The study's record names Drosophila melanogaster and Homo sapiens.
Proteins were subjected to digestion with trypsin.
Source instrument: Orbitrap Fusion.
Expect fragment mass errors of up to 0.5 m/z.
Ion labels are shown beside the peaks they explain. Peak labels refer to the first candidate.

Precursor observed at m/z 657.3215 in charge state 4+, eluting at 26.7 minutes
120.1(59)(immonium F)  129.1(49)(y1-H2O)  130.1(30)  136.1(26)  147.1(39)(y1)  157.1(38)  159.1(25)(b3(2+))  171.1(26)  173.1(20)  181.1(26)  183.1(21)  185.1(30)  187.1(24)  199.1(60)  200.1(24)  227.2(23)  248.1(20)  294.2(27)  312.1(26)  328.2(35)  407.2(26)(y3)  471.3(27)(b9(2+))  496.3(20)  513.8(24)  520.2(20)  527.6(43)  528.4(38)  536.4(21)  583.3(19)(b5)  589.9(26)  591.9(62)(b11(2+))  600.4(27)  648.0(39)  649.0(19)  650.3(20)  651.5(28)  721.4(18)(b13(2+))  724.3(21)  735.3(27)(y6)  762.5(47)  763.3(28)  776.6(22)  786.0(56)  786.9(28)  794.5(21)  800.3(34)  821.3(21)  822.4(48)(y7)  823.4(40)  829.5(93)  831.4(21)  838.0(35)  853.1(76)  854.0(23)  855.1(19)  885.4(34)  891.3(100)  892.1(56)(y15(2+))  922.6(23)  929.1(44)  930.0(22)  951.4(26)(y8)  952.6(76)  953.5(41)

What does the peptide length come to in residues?
23 residues long.

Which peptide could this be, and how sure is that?
KGMEHSSSPLQQMSFESSLQFLK (confident)

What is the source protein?
DNA-directed RNA polymerase I subunit RPA1 (RpI1, P91875, Drosophila melanogaster), residues 1582 to 1604.